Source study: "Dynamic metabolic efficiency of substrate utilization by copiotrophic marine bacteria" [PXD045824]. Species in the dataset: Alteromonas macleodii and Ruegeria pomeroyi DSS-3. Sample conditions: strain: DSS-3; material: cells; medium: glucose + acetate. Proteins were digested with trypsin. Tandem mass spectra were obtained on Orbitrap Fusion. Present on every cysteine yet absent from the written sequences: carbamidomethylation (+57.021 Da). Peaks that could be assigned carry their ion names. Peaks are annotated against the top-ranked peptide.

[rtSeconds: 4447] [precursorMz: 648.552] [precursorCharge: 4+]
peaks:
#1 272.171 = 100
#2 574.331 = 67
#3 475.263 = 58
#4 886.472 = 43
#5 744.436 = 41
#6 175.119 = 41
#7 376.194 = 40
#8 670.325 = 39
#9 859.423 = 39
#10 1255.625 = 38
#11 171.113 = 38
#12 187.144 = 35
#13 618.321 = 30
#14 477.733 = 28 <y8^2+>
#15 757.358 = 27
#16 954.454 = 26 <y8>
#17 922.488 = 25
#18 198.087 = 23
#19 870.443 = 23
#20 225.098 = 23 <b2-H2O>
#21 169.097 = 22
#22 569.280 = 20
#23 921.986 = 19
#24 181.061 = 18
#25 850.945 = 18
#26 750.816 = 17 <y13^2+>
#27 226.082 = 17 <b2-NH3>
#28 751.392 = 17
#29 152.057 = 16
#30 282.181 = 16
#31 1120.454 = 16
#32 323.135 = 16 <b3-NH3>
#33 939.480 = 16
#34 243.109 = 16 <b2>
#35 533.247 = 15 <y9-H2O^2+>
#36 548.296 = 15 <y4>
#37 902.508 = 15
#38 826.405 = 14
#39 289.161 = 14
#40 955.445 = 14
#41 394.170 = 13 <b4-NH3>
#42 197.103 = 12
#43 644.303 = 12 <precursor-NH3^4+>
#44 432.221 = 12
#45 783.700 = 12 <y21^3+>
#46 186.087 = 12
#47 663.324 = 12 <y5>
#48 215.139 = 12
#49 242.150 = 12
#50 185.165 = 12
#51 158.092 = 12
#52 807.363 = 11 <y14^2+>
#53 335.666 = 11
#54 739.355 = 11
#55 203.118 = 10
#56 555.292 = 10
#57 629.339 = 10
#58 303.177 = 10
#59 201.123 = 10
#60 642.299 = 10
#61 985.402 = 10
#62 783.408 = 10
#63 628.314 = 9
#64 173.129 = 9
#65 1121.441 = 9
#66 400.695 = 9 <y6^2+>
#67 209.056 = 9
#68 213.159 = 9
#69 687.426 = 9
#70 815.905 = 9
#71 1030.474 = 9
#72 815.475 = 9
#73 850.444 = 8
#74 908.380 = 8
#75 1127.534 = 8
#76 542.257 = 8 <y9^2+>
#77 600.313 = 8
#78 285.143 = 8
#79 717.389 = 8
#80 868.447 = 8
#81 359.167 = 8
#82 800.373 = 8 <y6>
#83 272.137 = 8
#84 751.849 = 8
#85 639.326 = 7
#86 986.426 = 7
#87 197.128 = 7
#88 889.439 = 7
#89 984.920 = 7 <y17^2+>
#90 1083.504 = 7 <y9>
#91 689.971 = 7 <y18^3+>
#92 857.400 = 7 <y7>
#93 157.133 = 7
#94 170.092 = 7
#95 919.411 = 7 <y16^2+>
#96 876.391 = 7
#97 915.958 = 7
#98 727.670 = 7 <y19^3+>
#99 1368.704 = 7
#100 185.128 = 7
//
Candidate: QNPALVMSHLACADEPGHDMNRK
Confidence: 99%
Could also be: none in contention
Modifications: only the fixed ones
Chemical formula: C106H171N35O35S3
Calculated mass: 2590.1839 Da
Intensity explained: 18%
Protein's organism: Ruegeria pomeroyi
Neutral mass: 2590.179 Da
Probably mixed in: VAASDRPELTSAGIVVSGGR (3+), giving b2 171.113, y1 175.119, b3 242.150, y3 289.161, y4 376.194, y5 475.263, y6 574.331, b6 600.313, y8 744.436, y9 815.475, b8 826.405, y10 902.508, b13 1255.625, b14 1368.704